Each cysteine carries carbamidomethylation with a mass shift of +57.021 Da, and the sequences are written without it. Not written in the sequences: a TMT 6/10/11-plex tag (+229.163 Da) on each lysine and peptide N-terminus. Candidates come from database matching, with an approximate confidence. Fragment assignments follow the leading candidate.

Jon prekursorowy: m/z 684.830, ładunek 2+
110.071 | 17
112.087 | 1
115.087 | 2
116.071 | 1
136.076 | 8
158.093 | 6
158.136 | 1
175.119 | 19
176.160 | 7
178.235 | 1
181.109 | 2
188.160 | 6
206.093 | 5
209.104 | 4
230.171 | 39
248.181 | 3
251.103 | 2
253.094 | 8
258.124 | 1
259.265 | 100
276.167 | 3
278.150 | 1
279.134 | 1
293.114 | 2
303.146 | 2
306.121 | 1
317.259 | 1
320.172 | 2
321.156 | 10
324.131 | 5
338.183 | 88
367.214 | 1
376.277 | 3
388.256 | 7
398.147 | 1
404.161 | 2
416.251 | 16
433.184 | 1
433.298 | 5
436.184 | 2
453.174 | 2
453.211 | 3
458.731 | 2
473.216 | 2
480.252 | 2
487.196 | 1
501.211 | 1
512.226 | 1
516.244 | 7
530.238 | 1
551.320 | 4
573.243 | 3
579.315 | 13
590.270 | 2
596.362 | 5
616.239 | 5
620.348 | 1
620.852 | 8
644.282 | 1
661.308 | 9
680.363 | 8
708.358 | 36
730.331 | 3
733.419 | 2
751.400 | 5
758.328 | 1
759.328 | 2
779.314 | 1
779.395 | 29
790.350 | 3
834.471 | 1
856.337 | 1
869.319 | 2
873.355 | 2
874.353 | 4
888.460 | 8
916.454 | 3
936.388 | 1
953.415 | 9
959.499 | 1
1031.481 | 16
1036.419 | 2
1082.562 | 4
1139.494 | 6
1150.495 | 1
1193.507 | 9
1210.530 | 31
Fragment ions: 110.071 is immonium H, 112.087 is immonium R-NH3, 136.076 is immonium Y, 158.093 is y1-NH3, 175.119 is y1, 181.109 is int AH-CO, 209.104 is int AH, 230.171 is cleaved tag, 253.094 is int HD, 293.114 is int YE, 320.172 is y2-H2O, 321.156 is y2-NH3, 324.131 is int AHD, 338.183 is y2, 388.256 is a1, 416.251 is b1, 436.184 is y3-NH3, 453.174 is int EAHD, 453.211 is y3, 458.731 is b5++, 487.196 is int AHDY, 501.211 is int YEAH, 516.244 is b6++, 551.320 is a2, 573.243 is y4-NH3, 579.315 is b2, 590.270 is y4, 644.282 is y5-NH3, 661.308 is y5, 680.363 is a3, 708.358 is b3, 751.400 is a4, 779.395 is b4, 790.350 is y6, 888.460 is a5, 916.454 is b5, 936.388 is y7-NH3, 953.415 is y7, 1031.481 is b6
Best match: WYEAHDYR
Posterior probability: 0.99
PTMs: only the fixed ones
Chemical formula: C61[13C]4H86N15[15N]O17
Monoisotopic mass: 1367.6461 Da
Cleavages seen: 7 of 7

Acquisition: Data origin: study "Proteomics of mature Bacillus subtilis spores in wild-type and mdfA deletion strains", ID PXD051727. The sample was sourced from Bacillus subtilis PY79. Enzymatic digestion was performed using trypsin. Which instrument? Orbitrap Fusion.